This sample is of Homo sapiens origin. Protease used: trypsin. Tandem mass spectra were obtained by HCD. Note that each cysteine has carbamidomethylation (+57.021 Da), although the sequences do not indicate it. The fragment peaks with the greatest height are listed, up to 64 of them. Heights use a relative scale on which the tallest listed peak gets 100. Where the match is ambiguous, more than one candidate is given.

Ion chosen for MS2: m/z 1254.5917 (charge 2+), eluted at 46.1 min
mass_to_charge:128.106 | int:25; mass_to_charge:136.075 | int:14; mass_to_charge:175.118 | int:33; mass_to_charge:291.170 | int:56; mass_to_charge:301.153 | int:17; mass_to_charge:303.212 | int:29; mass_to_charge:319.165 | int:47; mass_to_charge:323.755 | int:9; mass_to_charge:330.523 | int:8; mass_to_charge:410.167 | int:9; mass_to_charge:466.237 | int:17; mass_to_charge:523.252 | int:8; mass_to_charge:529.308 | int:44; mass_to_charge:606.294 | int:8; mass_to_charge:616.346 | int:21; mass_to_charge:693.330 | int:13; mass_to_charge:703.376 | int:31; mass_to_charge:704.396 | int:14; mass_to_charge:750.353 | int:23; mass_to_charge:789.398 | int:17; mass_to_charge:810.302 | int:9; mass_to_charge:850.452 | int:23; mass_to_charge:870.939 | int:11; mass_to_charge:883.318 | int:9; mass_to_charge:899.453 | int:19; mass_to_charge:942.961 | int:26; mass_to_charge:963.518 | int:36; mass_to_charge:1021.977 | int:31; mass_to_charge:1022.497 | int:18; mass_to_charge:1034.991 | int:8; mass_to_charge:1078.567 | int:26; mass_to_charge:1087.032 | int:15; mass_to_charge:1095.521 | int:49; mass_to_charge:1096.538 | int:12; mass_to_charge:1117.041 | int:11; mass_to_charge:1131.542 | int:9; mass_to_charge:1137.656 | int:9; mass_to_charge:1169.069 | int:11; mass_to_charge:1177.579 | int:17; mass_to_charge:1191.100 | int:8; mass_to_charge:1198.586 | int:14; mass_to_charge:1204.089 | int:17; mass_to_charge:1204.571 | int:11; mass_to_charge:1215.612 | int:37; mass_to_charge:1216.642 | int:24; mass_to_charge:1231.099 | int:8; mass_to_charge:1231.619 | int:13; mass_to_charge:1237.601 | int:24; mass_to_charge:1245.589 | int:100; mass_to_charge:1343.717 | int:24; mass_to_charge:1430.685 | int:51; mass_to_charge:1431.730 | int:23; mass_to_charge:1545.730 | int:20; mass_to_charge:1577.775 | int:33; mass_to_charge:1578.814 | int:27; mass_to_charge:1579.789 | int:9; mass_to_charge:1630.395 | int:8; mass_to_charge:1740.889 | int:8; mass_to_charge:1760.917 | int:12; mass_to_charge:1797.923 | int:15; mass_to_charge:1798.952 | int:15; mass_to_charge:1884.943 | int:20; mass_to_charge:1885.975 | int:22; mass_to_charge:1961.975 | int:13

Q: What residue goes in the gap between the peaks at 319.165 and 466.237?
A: Observed difference: 147.072. Matching residue: phenylalanine (F). Residue mass: 147.068.

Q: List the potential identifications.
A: [Acetyl]-LYFGTSGYFSQHDLFSSPEKR (0.99)

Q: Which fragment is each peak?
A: [(175.118, "y1"), (303.212, "y2"), (529.308, "y4"), (616.346, "y5"), (703.376, "y6"), (850.452, "y7"), (963.518, "y8"), (1078.567, "y9"), (1215.612, "y10"), (1430.685, "y12"), (1577.775, "y13"), (789.398, "y13++"), (942.961, "y16++"), (1021.977, "y18++"), (1095.521, "y19++"), (319.165, "b2"), (466.237, "b3"), (523.252, "b4"), (1198.586, "y10-NH3"), (301.153, "b2-H2O"), (606.294, "b5-H2O"), (693.330, "b6-H2O"), (750.353, "b7-H2O"), (128.106, "a1"), (291.170, "a2"), (1245.589, "precursor-H2O++"), (136.075, "immonium Y")]

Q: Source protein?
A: Thyroglobulin (TG, P01266), residues 375 to 395.

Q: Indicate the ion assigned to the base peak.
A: The ion precursor-H2O++ accounts for m/z 1245.589: the whole peptide after loss of water.